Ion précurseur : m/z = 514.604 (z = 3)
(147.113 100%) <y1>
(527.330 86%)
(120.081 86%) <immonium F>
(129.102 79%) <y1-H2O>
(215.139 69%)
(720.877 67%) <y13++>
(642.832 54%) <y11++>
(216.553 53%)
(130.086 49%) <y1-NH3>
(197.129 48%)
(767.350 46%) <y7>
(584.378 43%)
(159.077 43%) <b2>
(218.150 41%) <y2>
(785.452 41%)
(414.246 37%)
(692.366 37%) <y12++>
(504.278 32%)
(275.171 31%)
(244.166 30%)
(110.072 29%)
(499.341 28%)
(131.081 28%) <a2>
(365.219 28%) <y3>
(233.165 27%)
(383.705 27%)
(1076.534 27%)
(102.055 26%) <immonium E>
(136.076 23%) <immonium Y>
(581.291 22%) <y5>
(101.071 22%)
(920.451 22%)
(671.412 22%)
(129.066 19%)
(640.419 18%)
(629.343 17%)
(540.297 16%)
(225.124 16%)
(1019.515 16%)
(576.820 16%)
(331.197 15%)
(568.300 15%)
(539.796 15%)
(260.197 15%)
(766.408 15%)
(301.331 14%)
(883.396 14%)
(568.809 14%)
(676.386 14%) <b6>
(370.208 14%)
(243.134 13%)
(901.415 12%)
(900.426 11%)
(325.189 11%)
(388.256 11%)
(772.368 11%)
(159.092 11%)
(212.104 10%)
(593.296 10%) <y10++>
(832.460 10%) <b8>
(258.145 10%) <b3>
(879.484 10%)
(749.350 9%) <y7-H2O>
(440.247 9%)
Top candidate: TGVVRYVGETDFAK 99%
Cleavages seen: 11 of 13 | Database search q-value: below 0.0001 | Neutral mass: 1540.790 Da | Order not fixed by the main ion series: R5-Y6, T10-D11

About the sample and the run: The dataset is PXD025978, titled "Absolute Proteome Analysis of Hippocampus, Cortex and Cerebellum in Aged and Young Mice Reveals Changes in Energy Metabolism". The sample was sourced from Mus musculus. Conditions of this sample: strain: C57BL/10J; extract: SDS lysate, MED FASP LysC and trypsin digest. The peptides result from digestion with trypsin. Spectra from Q Exactive HF, fragmentation method HCD.